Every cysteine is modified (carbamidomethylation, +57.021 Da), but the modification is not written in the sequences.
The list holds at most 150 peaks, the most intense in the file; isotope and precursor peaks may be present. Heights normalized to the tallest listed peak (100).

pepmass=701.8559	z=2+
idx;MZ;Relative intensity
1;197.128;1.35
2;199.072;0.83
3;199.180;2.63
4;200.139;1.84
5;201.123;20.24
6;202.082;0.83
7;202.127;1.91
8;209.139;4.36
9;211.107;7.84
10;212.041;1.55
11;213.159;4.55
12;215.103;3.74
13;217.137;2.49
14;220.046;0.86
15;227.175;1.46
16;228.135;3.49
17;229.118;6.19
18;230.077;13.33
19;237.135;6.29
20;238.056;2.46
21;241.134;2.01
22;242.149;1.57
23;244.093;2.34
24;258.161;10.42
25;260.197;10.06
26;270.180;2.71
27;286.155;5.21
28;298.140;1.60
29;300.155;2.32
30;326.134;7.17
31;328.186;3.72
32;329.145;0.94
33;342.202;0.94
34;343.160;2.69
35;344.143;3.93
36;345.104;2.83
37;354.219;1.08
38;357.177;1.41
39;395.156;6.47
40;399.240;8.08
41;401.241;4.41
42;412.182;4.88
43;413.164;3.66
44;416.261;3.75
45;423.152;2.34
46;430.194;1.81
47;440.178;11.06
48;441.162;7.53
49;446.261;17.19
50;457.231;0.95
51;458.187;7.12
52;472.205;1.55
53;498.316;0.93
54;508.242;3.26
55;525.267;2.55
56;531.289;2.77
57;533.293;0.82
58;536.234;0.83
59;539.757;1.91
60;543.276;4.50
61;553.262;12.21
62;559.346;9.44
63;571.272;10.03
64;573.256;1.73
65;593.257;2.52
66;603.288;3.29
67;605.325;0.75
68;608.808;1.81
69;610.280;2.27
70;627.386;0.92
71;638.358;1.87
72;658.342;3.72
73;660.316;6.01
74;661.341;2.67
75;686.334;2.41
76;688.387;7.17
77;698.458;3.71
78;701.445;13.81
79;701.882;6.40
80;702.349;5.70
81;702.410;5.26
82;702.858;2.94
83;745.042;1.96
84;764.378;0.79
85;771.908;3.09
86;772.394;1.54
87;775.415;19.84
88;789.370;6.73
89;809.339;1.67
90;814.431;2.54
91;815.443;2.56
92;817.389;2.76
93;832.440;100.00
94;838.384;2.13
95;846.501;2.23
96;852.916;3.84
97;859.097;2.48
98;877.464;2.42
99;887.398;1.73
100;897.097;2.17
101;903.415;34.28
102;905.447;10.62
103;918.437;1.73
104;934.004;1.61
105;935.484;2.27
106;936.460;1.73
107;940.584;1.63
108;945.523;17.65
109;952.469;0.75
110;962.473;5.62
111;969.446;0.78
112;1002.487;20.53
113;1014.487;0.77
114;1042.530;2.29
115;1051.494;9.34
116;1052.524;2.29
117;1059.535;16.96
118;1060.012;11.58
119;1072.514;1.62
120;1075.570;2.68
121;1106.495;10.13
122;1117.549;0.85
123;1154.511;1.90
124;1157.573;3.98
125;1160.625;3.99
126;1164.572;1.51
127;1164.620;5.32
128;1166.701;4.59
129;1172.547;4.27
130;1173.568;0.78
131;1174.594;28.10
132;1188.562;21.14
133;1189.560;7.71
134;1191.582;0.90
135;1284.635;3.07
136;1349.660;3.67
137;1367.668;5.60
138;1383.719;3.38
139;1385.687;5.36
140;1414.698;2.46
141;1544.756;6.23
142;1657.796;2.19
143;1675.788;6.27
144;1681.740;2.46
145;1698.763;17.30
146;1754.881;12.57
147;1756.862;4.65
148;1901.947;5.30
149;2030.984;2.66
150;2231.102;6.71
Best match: EVDNLGSEIGELK (very high)
Formula: C59H99N15O24
Monoisotopic mass: 1401.6987 Da
Order taken from the database: E1-V2, G10-E11, L12-K13
What each peak is:
832.440	y8
1174.594	y11
201.123	a2
775.415	y7
945.523	y9
446.261	y4
230.077	int DN
553.262	b5-H2O
440.178	b4-H2O
260.197	y2
571.272	b5
559.346	y5
211.107	b2-H2O
441.162	b4-NH3
326.134	b3-H2O
688.387	y6
458.187	b4
229.118	b2
543.276	a5
1157.573	y11-NH3
344.143	b3
215.103	int VD
228.135	int NL
343.160	int DNL
814.431	y8-H2O
300.155	int EIG
610.280	b6-H2O
202.127	a2 M+1
200.139	int NL-CO
430.194	a4
329.145	int VDN
202.082	int DN-CO

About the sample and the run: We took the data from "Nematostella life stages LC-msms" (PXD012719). Sample organism: Nematostella vectensis. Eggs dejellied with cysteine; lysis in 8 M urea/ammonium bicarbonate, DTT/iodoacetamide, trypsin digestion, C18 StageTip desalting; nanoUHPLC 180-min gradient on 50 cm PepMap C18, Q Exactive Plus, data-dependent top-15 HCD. Proteins were proteolysed with trypsin. Fragment peaks have been charge-reduced to 1+ wherever their charge could be determined.